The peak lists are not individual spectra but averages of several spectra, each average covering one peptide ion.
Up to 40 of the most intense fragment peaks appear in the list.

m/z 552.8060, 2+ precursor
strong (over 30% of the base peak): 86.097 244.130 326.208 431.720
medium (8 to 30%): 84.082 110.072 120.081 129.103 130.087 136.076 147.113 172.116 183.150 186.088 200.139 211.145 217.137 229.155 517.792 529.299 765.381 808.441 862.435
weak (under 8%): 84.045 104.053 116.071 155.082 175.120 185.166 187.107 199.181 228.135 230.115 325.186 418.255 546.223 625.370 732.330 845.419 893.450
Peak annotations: 147.113 = y_1, 625.370 = y_5, 418.255 = y_7^2, 732.330 = b_7, 845.419 = b_8, 129.103 = y_1-H2O, 130.087 = y_1-NH3, 84.045 = a_1, 84.082 = K-NH3 immonium, 86.097 = L/I immonium, 110.072 = H immonium
Putative peptide: Q[Gln->pyro-Glu]SAPLHDLLK
Estimated confidence: 99%
Modifications: cyclisation to pyroglutamate on Q1
Chemical formula: C50H81N13O15
Calculated mass: 1103.5975 Da
Intensity explained: 27%
Bond coverage: 5 of 9
Species: Escherichia coli

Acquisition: The sample material stems from Escherichia coli. Fragmented using HCD.